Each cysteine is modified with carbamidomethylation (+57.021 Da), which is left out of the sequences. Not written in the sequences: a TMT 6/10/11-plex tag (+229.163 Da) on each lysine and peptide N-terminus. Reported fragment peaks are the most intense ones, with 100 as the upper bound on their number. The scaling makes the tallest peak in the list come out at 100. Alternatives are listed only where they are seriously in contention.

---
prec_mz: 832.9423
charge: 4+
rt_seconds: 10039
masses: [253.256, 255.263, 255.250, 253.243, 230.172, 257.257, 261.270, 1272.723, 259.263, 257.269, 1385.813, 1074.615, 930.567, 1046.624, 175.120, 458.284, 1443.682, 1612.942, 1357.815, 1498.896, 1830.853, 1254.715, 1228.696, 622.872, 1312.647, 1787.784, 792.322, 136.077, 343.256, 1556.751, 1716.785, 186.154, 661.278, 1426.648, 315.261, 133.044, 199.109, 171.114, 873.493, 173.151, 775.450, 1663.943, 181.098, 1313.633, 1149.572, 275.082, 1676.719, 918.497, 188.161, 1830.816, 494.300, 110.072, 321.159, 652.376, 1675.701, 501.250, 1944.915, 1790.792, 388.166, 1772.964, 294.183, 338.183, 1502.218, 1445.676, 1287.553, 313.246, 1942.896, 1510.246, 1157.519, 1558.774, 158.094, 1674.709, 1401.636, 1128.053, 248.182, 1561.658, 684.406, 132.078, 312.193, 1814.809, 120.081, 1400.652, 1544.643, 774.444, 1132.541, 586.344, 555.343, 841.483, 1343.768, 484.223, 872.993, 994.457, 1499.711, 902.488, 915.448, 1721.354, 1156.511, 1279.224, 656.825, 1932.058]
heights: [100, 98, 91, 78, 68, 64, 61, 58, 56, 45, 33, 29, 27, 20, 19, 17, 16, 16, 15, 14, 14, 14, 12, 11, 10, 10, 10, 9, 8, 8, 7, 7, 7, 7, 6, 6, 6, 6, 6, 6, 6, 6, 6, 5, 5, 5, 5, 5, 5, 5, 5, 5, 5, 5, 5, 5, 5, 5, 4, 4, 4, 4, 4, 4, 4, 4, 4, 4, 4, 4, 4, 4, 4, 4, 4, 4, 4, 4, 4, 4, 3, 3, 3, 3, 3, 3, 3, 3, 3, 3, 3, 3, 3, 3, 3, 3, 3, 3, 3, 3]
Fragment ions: 175.120 y1 +R; 338.183 y2 +Y; 501.250 y3 +Y; 661.278 y4 +C; 792.322 y5 +M; 1149.572 y6 +K; 1312.647 y7 +Y; 656.825 y7++; 1443.682 y8 +M; 1556.751 y9 +L; 1716.785 y10 +C; 1830.853 y11 +N; 1128.053 y15++; 343.256 b1 +I; 458.284 b2 +D; 930.567 b4 +KD; 494.300 b5++ +G; 1074.615 b6 +S; 586.344 b7++ +P; 1272.723 b8 +T; 1385.813 b9 +L; 1498.896 b10 +L; 1612.942 b11 +N; 1772.964 b12 +C; 158.094 y1-NH3; 321.159 y2-NH3; 484.223 y3-NH3; 1132.541 y6-NH3; 1426.648 y8-NH3; 1254.715 b8-H2O; 684.406 b9-H2O++; 315.261 a1; 1046.624 a6; 1357.815 a9; 294.183 int(PTL-H2O); 312.193 int(PTL); 388.166 int(LNC); 133.044 Imm-C(cam); 136.077 Imm-Y; 230.172 cleaved tag
Top candidate: IDKDGSPTLLNCLMYKMCYYR (prob. 0.99)
Precursor mass error: +9.1 ppm
Share of listed intensity explained: 38%
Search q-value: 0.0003
Source protein: Dolichyl-diphosphooligosaccharide--protein glycosyltransferase subunit STT3A (MGAL_10B015109, A0A8B6H044)
Position in protein: 999-1019
Organism: Mytilus galloprovincialis
Precursor neutral mass: 3327.740 Da

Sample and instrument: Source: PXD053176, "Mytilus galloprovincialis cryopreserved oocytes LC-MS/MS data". The sample comes from Mytilus galloprovincialis. Digest: trypsin. Instrument for these spectra: LTQ Orbitrap Elite.